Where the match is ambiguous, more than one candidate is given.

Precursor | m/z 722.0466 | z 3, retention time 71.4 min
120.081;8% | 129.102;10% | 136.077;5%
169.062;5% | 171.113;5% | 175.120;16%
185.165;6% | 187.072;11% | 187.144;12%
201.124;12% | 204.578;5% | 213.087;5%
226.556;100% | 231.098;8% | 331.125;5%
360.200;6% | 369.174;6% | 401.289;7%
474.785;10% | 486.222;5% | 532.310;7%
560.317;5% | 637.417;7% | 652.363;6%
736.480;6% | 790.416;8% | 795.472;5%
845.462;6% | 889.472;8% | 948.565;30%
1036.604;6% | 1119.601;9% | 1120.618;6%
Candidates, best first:
- EGLSSIVETEGNPDVHVILR, probability 90%
Chemical formula: C93H154N26O33; Calculated mass: 2163.1172 Da; Matched intensity: 31%; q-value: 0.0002; Neutral mass: 2163.118 Da; Residues whose order the peaks leave open: E1-G2, L3-S4, S5-E10, G11-N12, P13-D14, H16-V17
Interpreted peaks: [(175.120, "y1"), (401.289, "y3"), (637.417, "y5"), (736.480, "y6"), (948.565, "y8"), (474.785, "y8^2"), (560.317, "y10^2"), (889.472, "y16^2"), (187.072, "b2"), (169.062, "b2-H2O"), (369.174, "b4-H2O")]

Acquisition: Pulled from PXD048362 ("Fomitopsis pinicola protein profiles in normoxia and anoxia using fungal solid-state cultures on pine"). The sample under study is from Fomitopsis pinicola. Proteolysis was carried out with trypsin. Instrument | Orbitrap Exploris 480.